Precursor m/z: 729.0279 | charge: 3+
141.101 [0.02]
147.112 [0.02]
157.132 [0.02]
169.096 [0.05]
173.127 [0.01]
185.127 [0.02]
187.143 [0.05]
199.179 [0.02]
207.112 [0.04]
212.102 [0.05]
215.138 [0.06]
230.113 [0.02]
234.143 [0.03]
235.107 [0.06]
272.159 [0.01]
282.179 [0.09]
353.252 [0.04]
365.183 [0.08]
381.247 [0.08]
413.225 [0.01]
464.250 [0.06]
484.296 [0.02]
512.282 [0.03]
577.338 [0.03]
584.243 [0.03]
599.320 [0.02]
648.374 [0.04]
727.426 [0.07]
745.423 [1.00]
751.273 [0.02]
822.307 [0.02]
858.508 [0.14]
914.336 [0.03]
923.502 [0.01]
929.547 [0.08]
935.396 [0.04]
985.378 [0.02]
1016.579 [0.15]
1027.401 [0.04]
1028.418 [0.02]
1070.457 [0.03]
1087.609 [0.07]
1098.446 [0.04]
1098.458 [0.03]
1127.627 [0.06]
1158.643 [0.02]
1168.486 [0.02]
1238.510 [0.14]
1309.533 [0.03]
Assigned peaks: 147.112 = y1 +K | 234.143 = y2 +S | 365.183 = y3 +M | 464.250 = y4 +V | 577.338 = y5 +L | 648.374 = y6 +A | 745.423 = y7 +P | 858.508 = y8 +L | 929.547 = y9 +A | 1016.579 = y10 +S | 1087.609 = y11 +A | 1158.643 = y12 +A | 235.107 = b2 +YA | 914.336 = b6 | 1098.458 = b8 +LA | 727.426 = y7-H2O | 1238.510 = b10-H2O | 1309.533 = b11-H2O | 207.112 = a2 | 1070.457 = a8 | 141.101 = internal-PA-CO | 157.132 = internal-AI-CO | 169.096 = internal-PA | 185.127 = internal-AI | 212.102 = internal-AAS-H2O | 230.113 = internal-AAS | 272.159 = internal-SAL | 282.179 = internal-ALP | 381.247 = internal-PALV | 599.320 = internal-PALVMS
Candidates: {"YAIC(gsh)SALAASALPALVMSK": "probable"}
Precursor mass error: -0.5 ppm; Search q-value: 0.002; Source protein: Large ribosomal subunit protein uL4 (RPL4, P36578); Residues: 122-140; Neutral mass: 2184.062 Da

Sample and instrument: The specimen is from Homo sapiens. Recorded for this sample: strain: HCT116; material: cells; treatment: doxorubicin and biotin; dose: doxorubicin 1 µM; biotin 50 µM; time: 24 h; medium: McCoy's 5A with dialyzed FBS; extract: streptavidin enrichment of biotinylated proteins. Protein digestion was performed with trypsin. Measurements were performed with Q Exactive as the instrument. These are deconvoluted peaks, so an ion of higher charge, the precursor included, can appear at its 1+ m/z.